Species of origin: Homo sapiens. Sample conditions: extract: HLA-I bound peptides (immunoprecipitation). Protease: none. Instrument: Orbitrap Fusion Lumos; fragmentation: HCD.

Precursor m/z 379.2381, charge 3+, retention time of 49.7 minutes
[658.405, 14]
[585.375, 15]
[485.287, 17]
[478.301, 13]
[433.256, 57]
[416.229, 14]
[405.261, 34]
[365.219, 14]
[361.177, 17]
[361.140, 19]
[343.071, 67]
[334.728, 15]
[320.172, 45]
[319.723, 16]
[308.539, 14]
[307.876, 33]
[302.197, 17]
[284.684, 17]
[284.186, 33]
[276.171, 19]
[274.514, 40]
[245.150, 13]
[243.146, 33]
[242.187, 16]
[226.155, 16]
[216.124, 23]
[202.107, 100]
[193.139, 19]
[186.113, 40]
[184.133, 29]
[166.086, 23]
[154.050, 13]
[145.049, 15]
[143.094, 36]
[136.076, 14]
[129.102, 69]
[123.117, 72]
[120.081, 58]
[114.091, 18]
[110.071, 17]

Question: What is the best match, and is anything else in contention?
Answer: {"RYLPKLKAF": "firm, 99%"}

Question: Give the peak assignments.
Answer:
120.081 → Imm-F
136.076 → Imm-Y
166.086 → y_1
320.172 → b_2
365.219 → y_3
405.261 → a_3
416.229 → b_3-NH3
433.256 → b_3
478.301 → y_4
658.405 → b_5

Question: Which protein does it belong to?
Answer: Cryptochrome-2 (CRY2, Q49AN0), residues 450 to 458.